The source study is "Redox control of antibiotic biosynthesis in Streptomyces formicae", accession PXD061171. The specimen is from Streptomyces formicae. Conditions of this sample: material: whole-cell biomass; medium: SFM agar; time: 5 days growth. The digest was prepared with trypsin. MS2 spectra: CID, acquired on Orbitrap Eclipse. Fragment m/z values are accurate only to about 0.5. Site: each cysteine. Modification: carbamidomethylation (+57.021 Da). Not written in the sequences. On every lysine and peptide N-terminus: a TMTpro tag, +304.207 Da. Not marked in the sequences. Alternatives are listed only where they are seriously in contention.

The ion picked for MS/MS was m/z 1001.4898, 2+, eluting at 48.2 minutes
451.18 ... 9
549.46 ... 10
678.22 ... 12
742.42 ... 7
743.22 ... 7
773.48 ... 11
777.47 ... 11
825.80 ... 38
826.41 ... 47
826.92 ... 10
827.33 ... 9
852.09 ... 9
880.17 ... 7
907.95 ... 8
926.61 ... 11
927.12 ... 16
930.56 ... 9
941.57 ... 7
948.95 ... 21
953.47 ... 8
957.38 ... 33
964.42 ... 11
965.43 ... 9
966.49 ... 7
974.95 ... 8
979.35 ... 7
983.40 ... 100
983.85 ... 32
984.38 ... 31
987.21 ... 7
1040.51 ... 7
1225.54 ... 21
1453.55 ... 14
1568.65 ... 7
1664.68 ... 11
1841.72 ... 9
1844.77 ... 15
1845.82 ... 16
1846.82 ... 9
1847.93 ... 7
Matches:
1. EDEVGQSTAGGTVEYR, probability 90%
Calculated mass: 2000.9612 Da
Error: +1.9 ppm
Share of listed intensity explained: 17%
Precursor neutral mass: 2000.965 Da
Ions assigned:
- b2, 549.46
- b3, 678.22
- b4, 777.47
- y8, 852.09
- y9, 953.47
- y10, 1040.51
- y12, 1225.54
- y14, 1453.55
- y15, 1568.65
- b14, 1664.68